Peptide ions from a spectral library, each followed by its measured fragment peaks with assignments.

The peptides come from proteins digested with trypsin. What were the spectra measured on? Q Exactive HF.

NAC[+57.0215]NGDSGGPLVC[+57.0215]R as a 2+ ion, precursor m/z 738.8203
> (133.043) 529 C(cam) immonium
> (158.092) 553 a2
> (175.119) 580 y1
> (186.087) 253 b2
> (216.536) 269
> (335.149) 1000 y2
> (346.115) 270 b3
> (434.221) 255 y3
> (644.360) 289 y5
> (729.856) 319
> (758.393) 816 y7
> (845.427) 1000 y8
> (960.458) 328 y9
> (1017.481) 880 y10
> (1131.516) 810 y11
P(correct): 99%

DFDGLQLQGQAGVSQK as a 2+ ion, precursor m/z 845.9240
> (211.530) 197
> (215.139) 224
> (215.190) 856
> (235.108) 655 a2
> (263.103) 571 b2
> (362.202) 832 y3
> (435.151) 224 b4
> (589.330) 365 y6
> (774.410) 976 y8
> (885.443) 396 y9-NH3
> (902.470) 353 y9
> (1015.546) 1000 y10
> (1126.575) 271 y11-NH3
> (1143.595) 283
P(correct): 99%

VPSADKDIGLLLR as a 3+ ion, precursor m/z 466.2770
> (113.072) 137
> (120.081) 162
> (129.102) 468
> (169.133) 102 a2
> (175.119) 186 y1
> (187.144) 192
> (201.124) 124
> (215.443) 395
> (223.064) 156
> (225.062) 119
> (235.107) 104
> (289.060) 100
> (307.643) 102
> (350.189) 178
> (361.026) 459
> (363.025) 703
> (371.155) 109 int(PSAD)
> (401.287) 189 y3
> (431.087) 107
> (433.085) 421
> (433.256) 382 y12^3
> (521.817) 150 y9^2
> (557.340) 156 y10^2
> (571.392) 1000 y5
> (600.852) 691 y11^2
> (649.380) 202 y12^2
> (684.482) 361 y6
> (799.502) 391 y7
> (927.593) 125 y8
P(correct): 99%

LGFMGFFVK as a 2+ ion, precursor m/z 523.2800
> (84.082) 22 K-NH3 immonium
> (86.097) 960 L/I immonium
> (91.058) 15
> (104.053) 50 M immonium
> (108.045) 23
> (120.081) 1000 F immonium
> (129.102) 86 y1-H2O
> (130.086) 62 y1-NH3
> (143.118) 132 a2
> (147.113) 162 y1
> (167.056) 51
> (171.113) 195 b2
> (177.103) 28 int(GF-CO)
> (179.049) 20
> (203.118) 114
> (205.098) 32 int(GF)
> (215.964) 54
> (225.061) 26
> (228.170) 21 y2-H2O
> (246.182) 139 y2
> (251.121) 140
> (273.162) 24
> (276.102) 125
> (288.202) 23
> (291.117) 16
> (295.143) 20 int(FF)
> (299.062) 29
> (300.062) 30
> (301.060) 94
> (301.139) 18
> (303.059) 31
> (307.144) 25
> (318.180) 101 b3
> (336.137) 113 int(GFM)
> (352.165) 147 int(GFF)
> (363.022) 18
> (367.108) 16
> (393.160) 19 int(GFMG)
> (393.250) 114 y3
> (419.996) 66
> (423.241) 18
> (451.232) 30 int(GFFV)
> (455.210) 75
> (464.236) 18
> (483.204) 66 int(FMGF)
> (490.052) 18
> (512.231) 25
> (540.229) 24
> (540.313) 31 y4
> (554.281) 27
> (582.266) 20
> (597.339) 364 y5
> (687.299) 20
> (728.382) 304 y6
> (875.446) 90 y7
> (932.470) 254 y8
P(correct): 99%

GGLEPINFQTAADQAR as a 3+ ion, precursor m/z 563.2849
> (120.081) 562 F immonium
> (159.076) 183
> (159.092) 573
> (167.055) 115
> (170.059) 113
> (175.119) 523 y1
> (183.149) 458 int(PI-CO)
> (199.107) 426 int(EP-CO)
> (210.025) 138
> (211.143) 200 int(PI)
> (215.139) 120 int(LE-CO)
> (215.161) 270
> (215.185) 184
> (227.102) 221 int(EP)
> (228.134) 768 b3
> (234.121) 116
> (243.133) 146 int(LE)
> (244.165) 420
> (288.203) 189
> (298.139) 197
> (325.186) 635 int(PIN)
> (351.045) 141
> (357.180) 176 b4
> (374.214) 467 y3
> (489.236) 169 y4
> (514.775) 121
> (560.281) 874 y5
> (561.276) 136 y10^2
> (604.381) 120
> (631.314) 645 y6
> (661.404) 135
> (732.352) 1000 y7
> (791.430) 155
> (843.395) 167 y8-NH3
> (860.427) 136 y8
> (899.518) 200
> (1007.480) 119 y9
> (1028.555) 135
> (1104.509) 123 y10-NH3
> (1121.526) 210 y10
> (1122.546) 124
P(correct): 99%

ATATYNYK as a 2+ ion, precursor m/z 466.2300
> (86.097) 414
> (100.076) 214
> (129.102) 170 y1-H2O
> (136.076) 113 Y immonium
> (145.097) 1000 a2
> (155.081) 432 b2-H2O
> (173.092) 584 b2
> (215.784) 392
> (310.176) 148 y2
> (361.024) 196
> (362.028) 202
> (363.024) 540
> (424.218) 128 y3
> (433.084) 129
> (587.273) 160 y4
> (688.332) 197 y5
> (759.369) 242 y6
P(correct): 99%